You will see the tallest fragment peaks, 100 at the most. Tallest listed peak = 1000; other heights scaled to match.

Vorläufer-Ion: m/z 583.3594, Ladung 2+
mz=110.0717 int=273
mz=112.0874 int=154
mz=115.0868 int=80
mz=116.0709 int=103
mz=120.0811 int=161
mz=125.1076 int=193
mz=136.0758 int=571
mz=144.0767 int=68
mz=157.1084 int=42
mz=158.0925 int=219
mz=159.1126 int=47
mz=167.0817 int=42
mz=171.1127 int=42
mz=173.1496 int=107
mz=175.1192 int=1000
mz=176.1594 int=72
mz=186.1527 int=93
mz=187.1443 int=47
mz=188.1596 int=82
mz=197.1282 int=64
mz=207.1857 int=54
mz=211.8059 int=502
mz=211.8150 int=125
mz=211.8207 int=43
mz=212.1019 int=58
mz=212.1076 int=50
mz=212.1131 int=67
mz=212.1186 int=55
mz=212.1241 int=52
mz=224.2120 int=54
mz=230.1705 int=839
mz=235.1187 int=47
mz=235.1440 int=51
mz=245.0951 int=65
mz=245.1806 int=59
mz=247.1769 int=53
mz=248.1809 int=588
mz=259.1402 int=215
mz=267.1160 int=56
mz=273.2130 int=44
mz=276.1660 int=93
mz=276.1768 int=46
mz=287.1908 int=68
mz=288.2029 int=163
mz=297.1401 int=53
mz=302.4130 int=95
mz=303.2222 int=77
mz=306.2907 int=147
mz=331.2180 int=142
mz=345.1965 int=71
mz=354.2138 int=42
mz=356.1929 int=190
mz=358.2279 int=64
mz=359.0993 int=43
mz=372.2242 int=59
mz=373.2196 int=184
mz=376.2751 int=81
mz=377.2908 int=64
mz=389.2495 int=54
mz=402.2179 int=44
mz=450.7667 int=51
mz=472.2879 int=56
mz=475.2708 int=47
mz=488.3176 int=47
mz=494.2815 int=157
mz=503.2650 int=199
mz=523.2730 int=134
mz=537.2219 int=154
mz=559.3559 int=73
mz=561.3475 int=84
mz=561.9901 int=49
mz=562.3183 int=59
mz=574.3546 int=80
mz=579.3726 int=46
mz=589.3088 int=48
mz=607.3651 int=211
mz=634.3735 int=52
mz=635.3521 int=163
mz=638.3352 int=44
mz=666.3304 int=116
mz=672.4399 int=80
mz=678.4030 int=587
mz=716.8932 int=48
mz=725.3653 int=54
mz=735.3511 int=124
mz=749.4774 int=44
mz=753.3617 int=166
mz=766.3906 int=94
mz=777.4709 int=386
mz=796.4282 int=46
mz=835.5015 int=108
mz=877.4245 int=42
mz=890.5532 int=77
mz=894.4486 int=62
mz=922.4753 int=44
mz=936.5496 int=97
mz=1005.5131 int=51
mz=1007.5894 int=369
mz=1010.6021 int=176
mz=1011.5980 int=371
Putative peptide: [+229.1629]-TYLAVLTR
Est. probability: 0.99
Modifications: a TMT 6/10/11-plex tag on the N-terminus | Mass error: -2.3 ppm | Explained intensity: 41% | Cleavages seen: 7 of 7 | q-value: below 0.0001 | Protein: Sigma-24 (FecI-like) (Synpcc7942_2004, Q31LN5) | Residues: 84-91 | Species: Synechococcus elongatus | Residues the ladder does not order: none
Marked peaks: {"175.12": "y1 +R", "276.17": "y2 +T", "389.25": "y3 +L", "488.32": "y4 +V", "559.36": "y5 +A", "672.44": "y6 +L", "835.50": "y7 +Y", "331.22": "b1 +[+229.1629]-T", "494.28": "b2 +Y", "607.37": "b3 +L", "678.40": "b4 +A", "777.47": "b5 +V", "890.55": "b6 +L", "157.11": "y1-H2O", "158.09": "y1-NH3", "259.14": "y2-NH3", "372.22": "y3-NH3", "303.22": "a1", "579.37": "a3", "749.48": "a5", "574.35": "precursor-H2O 2+", "112.09": "Imm-R-NH3", "136.08": "Imm-Y", "230.17": "whole tag"}

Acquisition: Sampled organism(s): Synechococcus elongatus PCC 7942 = FACHB-805. Protein cleavage by trypsin.